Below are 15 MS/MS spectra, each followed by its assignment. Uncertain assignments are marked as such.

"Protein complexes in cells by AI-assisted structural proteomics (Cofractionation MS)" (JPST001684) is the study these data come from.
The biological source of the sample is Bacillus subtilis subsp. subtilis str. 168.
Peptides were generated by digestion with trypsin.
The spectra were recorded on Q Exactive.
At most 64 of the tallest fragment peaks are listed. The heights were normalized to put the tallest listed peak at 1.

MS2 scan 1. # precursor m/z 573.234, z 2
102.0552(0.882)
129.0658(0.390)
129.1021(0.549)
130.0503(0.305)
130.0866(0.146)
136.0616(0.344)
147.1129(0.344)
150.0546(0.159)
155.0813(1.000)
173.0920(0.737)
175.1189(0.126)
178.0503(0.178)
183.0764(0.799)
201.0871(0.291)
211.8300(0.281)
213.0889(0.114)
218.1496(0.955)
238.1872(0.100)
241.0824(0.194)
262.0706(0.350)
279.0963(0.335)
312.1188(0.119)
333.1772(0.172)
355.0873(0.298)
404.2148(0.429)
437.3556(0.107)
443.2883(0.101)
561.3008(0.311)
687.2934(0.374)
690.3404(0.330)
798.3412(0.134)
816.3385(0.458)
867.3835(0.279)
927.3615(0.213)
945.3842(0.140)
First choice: EAEEN(-nh3)ADADAK
Chance of being right: 0.70
Fragment annotation: 102.0552 is a1 | 129.1021 is y1-H2O | 130.0866 is y1-NH3 | 147.1129 is y1 | 173.0920 is a2 | 183.0764 is b2-H2O | 201.0871 is b2 | 218.1496 is y2 | 312.1188 is b3-H2O | 333.1772 is y3 | 404.2148 is y4 | 687.2934 is y7 | 816.3385 is y8 | 927.3615 is y9-H2O | 945.3842 is y9

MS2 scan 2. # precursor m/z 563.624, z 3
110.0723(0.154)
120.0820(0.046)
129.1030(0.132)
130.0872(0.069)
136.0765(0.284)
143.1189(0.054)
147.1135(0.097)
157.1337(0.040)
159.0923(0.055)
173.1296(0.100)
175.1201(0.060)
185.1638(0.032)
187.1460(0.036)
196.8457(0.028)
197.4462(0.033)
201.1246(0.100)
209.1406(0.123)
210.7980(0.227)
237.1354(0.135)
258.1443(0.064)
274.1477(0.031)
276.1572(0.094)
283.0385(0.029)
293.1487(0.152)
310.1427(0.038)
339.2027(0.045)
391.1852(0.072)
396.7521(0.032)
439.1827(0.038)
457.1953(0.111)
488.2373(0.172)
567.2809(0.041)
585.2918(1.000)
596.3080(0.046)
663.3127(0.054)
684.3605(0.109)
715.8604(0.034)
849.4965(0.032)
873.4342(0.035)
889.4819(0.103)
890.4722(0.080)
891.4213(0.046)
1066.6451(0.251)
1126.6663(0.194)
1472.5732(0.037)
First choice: EVKQEYGGIVPPDEK picked at isotope +1
Chance of being right: 0.99
Fragment annotation: 129.1030 is y1-H2O | 130.0872 is y1-NH3 | 136.0765 is imm(Y) | 147.1135 is y1 | 201.1246 is a2 | 258.1443 is y2-H2O | 276.1572 is y2 | 293.1487 is y5 2+ | 310.1427 is internal-PPD | 339.2027 is b3-H2O | 391.1852 is y3 | 439.1827 is internal-PPDE | 488.2373 is y4 | 567.2809 is y5-H2O | 585.2918 is y5 | 596.3080 is b5-H2O | 684.3605 is y6 | 891.4213 is b8

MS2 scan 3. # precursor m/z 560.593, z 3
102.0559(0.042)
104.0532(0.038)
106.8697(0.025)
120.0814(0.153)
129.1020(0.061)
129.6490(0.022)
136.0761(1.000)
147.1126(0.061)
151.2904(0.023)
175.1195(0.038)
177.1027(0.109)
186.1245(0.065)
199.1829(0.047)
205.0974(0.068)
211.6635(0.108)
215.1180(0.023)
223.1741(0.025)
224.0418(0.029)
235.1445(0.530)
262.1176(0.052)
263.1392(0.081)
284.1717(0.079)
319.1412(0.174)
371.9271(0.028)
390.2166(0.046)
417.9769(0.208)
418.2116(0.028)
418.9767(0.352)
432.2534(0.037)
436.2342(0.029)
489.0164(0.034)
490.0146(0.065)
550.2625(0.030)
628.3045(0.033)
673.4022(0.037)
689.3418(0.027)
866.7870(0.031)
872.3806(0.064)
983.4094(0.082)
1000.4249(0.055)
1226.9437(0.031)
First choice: YVGFNVQDETQN(deam)HK
Chance of being right: 0.65
Other candidates: YVGFNVQDETQ(deam)NHK, probability 0.30
The fragments leave the site open.
Fragment annotation (first sequence): 102.0559 is imm(E) | 120.0814 is imm(F) | 129.1020 is y1-H2O | 136.0761 is imm(Y) | 147.1126 is y1 | 177.1027 is internal-GF-CO | 205.0974 is internal-GF | 235.1445 is a2 | 262.1176 is internal-FN | 263.1392 is b2 | 284.1717 is y2 | 319.1412 is internal-GFN | 418.2116 is internal-VGFN | 628.3045 is y5 | 872.3806 is y7 | 983.4094 is y8-NH3 | 1000.4249 is y8

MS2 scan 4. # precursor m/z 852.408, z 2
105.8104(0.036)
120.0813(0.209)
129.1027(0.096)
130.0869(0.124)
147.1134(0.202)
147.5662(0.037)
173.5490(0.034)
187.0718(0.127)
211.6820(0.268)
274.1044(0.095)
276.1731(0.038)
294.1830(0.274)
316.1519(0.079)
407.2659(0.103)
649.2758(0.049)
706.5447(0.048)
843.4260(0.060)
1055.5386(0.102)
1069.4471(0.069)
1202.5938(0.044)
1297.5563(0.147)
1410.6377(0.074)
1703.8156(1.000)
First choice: GESLDFPDSVVELFK, carrying a sodium ion in place of a proton (+21.982 Da) at an undetermined site
Chance of being right: 0.90
Fragment annotation: 120.0813 is imm(F) | 129.1027 is y1-H2O | 130.0869 is y1-NH3 | 147.1134 is y1 | 187.0718 is b2 | 274.1044 is b3 | 276.1731 is y2-H2O | 294.1830 is y2 | 316.1519 is internal-SLD | 407.2659 is y3 | 649.2758 is b6 | 1055.5386 is y9 | 1069.4471 is b10 | 1202.5938 is y10 | 1297.5563 is b12 | 1410.6377 is b13 | 1703.8156 is precursor

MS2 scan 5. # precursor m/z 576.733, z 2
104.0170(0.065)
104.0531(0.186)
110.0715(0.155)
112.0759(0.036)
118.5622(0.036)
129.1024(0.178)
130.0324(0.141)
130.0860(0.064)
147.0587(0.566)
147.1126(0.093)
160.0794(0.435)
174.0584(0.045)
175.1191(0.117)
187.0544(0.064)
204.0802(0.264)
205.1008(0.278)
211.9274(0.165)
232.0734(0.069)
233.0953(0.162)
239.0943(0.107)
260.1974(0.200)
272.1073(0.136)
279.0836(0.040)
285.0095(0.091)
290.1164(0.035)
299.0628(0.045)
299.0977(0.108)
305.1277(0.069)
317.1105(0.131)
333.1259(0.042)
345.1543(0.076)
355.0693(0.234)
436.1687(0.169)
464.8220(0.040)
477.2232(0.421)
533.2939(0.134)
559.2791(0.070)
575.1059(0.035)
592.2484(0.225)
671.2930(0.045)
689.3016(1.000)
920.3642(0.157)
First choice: MTGC[+71.0371]PN[+0.9840]GC[+71.0371]AR
Chance of being right: 0.90
Fragment annotation: 104.0531 is imm(M) | 175.1191 is y1 | 204.0802 is internal-GC[+71.0371]-CO | 205.1008 is a2 | 232.0734 is internal-GC[+71.0371] | 233.0953 is b2 | 272.1073 is b3-H2O | 290.1164 is b3 | 345.1543 is y6 2+ | 477.2232 is y4 | 592.2484 is y5 | 689.3016 is y6 | 920.3642 is y8

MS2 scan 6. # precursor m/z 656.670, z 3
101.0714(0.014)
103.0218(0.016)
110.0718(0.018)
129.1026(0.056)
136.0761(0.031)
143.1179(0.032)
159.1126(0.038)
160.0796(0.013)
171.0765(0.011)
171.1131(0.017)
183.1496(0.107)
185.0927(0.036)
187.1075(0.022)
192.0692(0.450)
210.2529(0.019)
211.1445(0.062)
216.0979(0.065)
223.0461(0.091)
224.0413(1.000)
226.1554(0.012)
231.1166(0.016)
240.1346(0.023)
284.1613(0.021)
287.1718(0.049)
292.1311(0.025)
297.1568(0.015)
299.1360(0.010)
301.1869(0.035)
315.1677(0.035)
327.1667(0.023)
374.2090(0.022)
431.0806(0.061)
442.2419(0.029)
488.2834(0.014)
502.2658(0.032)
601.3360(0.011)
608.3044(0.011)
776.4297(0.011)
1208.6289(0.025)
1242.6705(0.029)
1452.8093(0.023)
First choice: KTMMIAQQ(deam)LYEGIDLGR
Chance of being right: 0.20
Other candidates: KTMMIAQ(deam)QLYEGIDLGR, probability 0.15; KTMMIAQQLYEGIDLGR picked at isotope +1, probability 0.05
Either deamidation, or the instrument picked a heavier isotope.
Fragment annotation (first sequence): 101.0714 is imm(Q) | 136.0761 is imm(Y) | 287.1718 is y5 2+ | 442.2419 is y4-H2O

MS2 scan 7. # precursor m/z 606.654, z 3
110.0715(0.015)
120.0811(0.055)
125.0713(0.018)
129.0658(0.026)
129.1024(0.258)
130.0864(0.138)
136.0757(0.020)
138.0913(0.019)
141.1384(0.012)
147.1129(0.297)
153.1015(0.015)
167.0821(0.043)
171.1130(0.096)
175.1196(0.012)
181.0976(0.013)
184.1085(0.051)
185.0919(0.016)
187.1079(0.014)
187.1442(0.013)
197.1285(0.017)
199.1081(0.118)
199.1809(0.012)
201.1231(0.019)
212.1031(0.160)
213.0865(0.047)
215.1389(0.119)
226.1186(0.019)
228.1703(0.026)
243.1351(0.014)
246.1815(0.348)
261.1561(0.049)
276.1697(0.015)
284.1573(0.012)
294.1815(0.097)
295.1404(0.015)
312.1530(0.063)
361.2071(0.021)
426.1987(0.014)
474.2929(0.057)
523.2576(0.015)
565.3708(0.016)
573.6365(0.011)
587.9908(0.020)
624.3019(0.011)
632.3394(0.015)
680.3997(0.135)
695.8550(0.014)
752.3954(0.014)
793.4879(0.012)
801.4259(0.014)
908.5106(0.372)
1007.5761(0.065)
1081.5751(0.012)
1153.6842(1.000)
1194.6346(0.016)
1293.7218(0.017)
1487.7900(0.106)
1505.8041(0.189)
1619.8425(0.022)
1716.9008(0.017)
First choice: TPNPDVLC[+71.0371]N[+0.9840]KEIKFK
Chance of being right: 0.40
Fragment annotation: 120.0811 is imm(F) | 129.1024 is y1-H2O | 130.0864 is y1-NH3 | 147.1129 is y1 | 171.1130 is a2 | 181.0976 is b2-H2O | 199.1081 is b2 | 276.1697 is y2-H2O | 294.1815 is y2 | 295.1404 is b3-H2O | 312.1530 is internal-PDV | 426.1987 is internal-NPDV | 624.3019 is b6 | 801.4259 is y13-H2O 2+ | 1081.5751 is y8 | 1293.7218 is y10 | 1487.7900 is y12-H2O | 1505.8041 is y12 | 1619.8425 is y13 | 1716.9008 is y14

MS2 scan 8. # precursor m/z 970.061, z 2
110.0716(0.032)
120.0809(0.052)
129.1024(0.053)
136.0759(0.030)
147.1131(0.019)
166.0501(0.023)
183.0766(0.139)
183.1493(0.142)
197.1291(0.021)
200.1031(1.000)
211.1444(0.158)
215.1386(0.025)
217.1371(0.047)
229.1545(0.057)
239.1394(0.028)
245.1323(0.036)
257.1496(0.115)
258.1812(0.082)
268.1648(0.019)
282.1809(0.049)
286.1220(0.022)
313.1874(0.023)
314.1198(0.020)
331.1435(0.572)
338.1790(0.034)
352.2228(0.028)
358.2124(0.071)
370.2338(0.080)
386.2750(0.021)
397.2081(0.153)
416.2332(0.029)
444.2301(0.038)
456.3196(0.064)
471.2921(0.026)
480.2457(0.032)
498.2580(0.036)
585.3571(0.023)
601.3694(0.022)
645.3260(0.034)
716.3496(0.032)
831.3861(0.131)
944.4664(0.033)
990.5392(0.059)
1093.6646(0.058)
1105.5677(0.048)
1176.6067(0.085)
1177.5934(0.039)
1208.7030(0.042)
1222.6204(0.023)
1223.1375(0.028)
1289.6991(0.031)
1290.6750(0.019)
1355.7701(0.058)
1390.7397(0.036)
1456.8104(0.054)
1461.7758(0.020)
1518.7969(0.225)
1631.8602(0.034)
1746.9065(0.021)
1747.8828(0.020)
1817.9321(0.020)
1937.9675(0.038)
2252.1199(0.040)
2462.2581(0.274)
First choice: E(me)LLLTFDGPIQIEPVLK
Chance of being right: 0.40
Fragment annotation: 120.0809 is imm(F) | 129.1024 is y1-H2O | 147.1131 is y1 | 229.1545 is a2 | 239.1394 is b2-H2O | 257.1496 is b2 | 352.2228 is b3-H2O | 370.2338 is b3 | 456.3196 is y4 | 585.3571 is y5 | 1093.6646 is y10 | 1208.7030 is y11 | 1355.7701 is y12 | 1456.8104 is y13

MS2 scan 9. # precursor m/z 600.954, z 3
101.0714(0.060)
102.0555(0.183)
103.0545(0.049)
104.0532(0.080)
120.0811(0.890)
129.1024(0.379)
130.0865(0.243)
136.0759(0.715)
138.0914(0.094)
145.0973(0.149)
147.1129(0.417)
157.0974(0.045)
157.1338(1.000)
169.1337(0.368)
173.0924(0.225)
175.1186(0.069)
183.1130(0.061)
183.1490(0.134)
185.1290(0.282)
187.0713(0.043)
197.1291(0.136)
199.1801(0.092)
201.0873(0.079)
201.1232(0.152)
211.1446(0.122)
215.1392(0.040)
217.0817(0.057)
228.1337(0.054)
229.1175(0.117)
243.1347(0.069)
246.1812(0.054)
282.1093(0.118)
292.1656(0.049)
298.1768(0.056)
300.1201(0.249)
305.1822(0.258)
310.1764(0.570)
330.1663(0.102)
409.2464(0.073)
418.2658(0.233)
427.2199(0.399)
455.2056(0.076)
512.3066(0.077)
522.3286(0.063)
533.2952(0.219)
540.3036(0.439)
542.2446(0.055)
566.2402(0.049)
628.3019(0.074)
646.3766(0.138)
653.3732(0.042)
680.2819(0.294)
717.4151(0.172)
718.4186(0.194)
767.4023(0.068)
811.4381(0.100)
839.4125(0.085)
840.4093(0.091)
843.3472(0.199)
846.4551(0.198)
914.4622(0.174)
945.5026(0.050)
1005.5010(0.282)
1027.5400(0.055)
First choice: ALLDENYFGTMLVYK with an aluminium ion in place of three protons (+23.958 Da) (unlocalised)
Chance of being right: 0.90
Fragment annotation: 102.0555 is imm(E) | 104.0532 is imm(M) | 120.0811 is imm(F) | 129.1024 is y1-H2O | 130.0865 is y1-NH3 | 136.0759 is imm(Y) | 147.1129 is y1 | 157.1338 is a2 | 185.1290 is b2 | 292.1656 is y2-H2O | 310.1764 is y2 | 409.2464 is y3 | 522.3286 is y4 | 566.2402 is b5 | 653.3732 is y5 | 680.2819 is b6 | 811.4381 is y7 | 843.3472 is b7

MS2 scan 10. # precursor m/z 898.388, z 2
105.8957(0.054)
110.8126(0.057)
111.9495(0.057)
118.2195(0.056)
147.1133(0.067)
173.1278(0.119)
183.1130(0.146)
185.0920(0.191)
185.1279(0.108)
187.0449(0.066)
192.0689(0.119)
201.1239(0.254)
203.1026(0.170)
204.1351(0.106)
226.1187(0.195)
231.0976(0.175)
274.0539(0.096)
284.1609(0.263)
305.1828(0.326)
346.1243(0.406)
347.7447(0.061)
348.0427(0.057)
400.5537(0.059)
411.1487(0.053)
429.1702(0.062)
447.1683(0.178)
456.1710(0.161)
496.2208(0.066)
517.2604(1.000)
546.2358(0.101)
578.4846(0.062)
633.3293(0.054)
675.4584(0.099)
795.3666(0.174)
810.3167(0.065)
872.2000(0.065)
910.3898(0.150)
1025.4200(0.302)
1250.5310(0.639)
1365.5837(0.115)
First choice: VTTEDPQN(deam)DFMPDTGK
Chance of being right: 0.98
Fragment annotation: 147.1133 is y1 | 173.1278 is a2 | 183.1130 is b2-H2O | 185.0920 is internal-TT-H2O | 201.1239 is b2 | 203.1026 is internal-TT | 204.1351 is y2 | 226.1187 is internal-PQ | 231.0976 is internal-TE | 284.1609 is b3-H2O | 305.1828 is y3 | 346.1243 is internal-TED | 447.1683 is internal-TTED | 456.1710 is internal-DPQN(deam) | 517.2604 is y5 | 546.2358 is b5 | 795.3666 is y7 | 910.3898 is y8 | 1025.4200 is y9 | 1250.5310 is y11 | 1365.5837 is y12

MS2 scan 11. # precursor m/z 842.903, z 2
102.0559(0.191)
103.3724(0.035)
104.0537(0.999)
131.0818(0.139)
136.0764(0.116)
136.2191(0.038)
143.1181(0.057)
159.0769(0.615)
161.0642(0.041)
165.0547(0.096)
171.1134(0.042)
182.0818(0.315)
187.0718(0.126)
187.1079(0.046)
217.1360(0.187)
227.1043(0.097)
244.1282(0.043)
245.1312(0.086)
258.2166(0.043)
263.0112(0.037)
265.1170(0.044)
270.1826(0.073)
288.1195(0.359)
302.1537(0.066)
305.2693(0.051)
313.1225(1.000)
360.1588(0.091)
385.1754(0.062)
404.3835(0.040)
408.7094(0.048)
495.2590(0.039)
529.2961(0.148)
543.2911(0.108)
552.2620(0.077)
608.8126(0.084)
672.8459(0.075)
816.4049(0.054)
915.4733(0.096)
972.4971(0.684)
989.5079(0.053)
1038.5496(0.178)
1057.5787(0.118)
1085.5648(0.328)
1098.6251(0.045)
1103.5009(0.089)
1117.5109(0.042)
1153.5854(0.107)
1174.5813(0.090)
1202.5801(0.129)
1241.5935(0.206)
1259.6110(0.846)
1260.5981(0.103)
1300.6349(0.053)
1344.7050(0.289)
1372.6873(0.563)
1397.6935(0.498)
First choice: TGEPFDNRVSVGIMY
Chance of being right: 0.99
Fragment annotation: 102.0559 is imm(E) | 104.0537 is imm(M) | 131.0818 is a2 | 136.0764 is imm(Y) | 143.1181 is internal-GI-CO | 159.0769 is b2 | 171.1134 is internal-GI | 182.0818 is y1 | 187.0718 is internal-GE | 187.1079 is internal-VS | 217.1360 is internal-PF-CO | 227.1043 is internal-EP | 244.1282 is internal-SVG | 245.1312 is internal-PF | 270.1826 is internal-VGI | 288.1195 is b3 | 302.1537 is internal-GIM | 313.1225 is y2 | 360.1588 is internal-PFD | 385.1754 is b4 | 552.2620 is b10 2+ | 1038.5496 is y9 | 1103.5009 is b10 | 1153.5854 is y10 | 1174.5813 is a11 | 1202.5801 is b11 | 1241.5935 is b12-H2O | 1259.6110 is b12 | 1300.6349 is y11 | 1372.6873 is b13 | 1397.6935 is y12

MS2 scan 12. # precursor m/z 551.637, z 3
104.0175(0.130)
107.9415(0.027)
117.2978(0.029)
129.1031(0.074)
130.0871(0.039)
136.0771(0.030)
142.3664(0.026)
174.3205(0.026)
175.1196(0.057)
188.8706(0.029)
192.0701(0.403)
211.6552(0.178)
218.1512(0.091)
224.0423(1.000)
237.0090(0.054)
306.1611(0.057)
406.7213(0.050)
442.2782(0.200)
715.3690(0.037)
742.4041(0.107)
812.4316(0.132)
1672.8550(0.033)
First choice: KGIDLSQVPTGDPLGR
Chance of being right: 0.90
Fragment annotation: 175.1196 is y1 | 406.7213 is y8 2+ | 442.2782 is y4 | 715.3690 is y7 | 742.4041 is b7 | 812.4316 is y8

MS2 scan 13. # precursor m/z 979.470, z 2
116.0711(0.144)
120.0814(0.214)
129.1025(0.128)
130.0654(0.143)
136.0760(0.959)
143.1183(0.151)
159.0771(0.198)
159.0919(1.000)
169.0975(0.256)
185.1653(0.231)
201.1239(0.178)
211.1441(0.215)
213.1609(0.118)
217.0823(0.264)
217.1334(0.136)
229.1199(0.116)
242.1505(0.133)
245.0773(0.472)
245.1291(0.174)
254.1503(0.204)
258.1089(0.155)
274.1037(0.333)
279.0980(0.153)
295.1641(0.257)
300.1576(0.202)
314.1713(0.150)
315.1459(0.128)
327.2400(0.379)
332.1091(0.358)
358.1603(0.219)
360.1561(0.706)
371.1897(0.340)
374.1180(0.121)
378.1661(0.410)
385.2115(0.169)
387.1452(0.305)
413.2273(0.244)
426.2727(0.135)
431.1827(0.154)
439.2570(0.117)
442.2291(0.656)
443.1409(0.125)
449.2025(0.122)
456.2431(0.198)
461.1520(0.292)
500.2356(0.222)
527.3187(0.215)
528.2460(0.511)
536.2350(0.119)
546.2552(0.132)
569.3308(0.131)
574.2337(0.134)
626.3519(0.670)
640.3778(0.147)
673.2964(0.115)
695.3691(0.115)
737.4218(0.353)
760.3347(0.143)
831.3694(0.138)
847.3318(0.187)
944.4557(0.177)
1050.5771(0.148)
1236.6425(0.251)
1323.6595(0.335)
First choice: no peptide assigned

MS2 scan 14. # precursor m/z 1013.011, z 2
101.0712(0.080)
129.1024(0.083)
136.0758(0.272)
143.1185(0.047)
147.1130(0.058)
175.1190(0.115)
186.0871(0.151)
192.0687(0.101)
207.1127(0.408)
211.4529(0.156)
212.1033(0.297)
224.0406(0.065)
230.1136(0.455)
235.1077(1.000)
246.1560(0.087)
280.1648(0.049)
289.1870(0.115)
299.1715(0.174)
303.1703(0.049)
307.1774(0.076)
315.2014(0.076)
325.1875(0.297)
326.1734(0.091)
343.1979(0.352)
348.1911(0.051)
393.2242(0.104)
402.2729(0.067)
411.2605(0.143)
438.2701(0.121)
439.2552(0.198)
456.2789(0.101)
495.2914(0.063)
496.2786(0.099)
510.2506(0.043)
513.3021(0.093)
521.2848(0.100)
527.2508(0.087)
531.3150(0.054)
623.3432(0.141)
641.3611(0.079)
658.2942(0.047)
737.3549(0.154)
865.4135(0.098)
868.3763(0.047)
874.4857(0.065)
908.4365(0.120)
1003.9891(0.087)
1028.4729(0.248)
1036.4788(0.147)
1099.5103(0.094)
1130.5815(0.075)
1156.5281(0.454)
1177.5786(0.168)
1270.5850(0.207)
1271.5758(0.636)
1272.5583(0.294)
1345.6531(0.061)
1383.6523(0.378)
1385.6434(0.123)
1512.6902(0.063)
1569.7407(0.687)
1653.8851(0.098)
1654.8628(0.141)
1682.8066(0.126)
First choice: QTLLGQIN(deam)GAYQSEQFAR
Chance of being right: 0.90
Fragment annotation: 101.0712 is a1 | 136.0758 is imm(Y) | 175.1190 is y1 | 186.0871 is internal-GQ | 207.1127 is internal-AY-CO | 212.1033 is b2-H2O | 230.1136 is b2 | 235.1077 is internal-AY | 246.1560 is y2 | 299.1715 is internal-LGQ | 315.2014 is a3 | 325.1875 is b3-H2O | 326.1734 is b3-NH3 | 343.1979 is b3 | 393.2242 is y3 | 438.2701 is b4-H2O | 439.2552 is b4-NH3 | 456.2789 is b4 | 495.2914 is b5-H2O | 496.2786 is b5-NH3 | 513.3021 is b5 | 521.2848 is y4 | 623.3432 is b6-H2O | 641.3611 is b6 | 737.3549 is y6 | 865.4135 is y7 | 1003.9891 is precursor-H2O 2+ | 1028.4729 is y8 | 1099.5103 is y9 | 1156.5281 is y10 | 1271.5758 is y11 | 1512.6902 is y13 | 1569.7407 is y14 | 1682.8066 is y15

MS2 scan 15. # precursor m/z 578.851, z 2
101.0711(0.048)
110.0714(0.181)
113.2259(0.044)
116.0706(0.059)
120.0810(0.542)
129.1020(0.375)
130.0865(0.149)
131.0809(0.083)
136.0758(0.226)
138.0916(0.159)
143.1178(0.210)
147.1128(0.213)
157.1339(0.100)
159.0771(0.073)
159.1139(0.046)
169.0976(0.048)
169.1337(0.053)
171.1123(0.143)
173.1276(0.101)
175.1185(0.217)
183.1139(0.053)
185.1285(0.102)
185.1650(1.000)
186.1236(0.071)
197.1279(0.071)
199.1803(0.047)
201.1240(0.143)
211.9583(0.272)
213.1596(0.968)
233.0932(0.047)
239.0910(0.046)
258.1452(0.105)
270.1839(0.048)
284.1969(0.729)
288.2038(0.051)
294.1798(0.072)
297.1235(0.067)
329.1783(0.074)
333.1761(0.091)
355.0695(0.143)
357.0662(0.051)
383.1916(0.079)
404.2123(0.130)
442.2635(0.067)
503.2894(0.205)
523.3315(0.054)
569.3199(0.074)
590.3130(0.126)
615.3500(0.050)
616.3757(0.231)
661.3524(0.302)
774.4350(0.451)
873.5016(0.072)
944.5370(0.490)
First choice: VLAVLASVAADK
Chance of being right: 0.99
Fragment annotation: 129.1020 is y1-H2O | 130.0865 is y1-NH3 | 131.0809 is internal-AS-CO | 143.1178 is internal-AV-CO | 147.1128 is y1 | 157.1339 is internal-LA-CO | 159.0771 is internal-AS | 171.1123 is internal-AV | 185.1285 is internal-LA | 185.1650 is a2 | 213.1596 is b2 | 258.1452 is internal-ASV | 284.1969 is b3 | 333.1761 is y3 | 404.2123 is y4 | 590.3130 is y6 | 661.3524 is y7 | 774.4350 is y8 | 873.5016 is y9 | 944.5370 is y10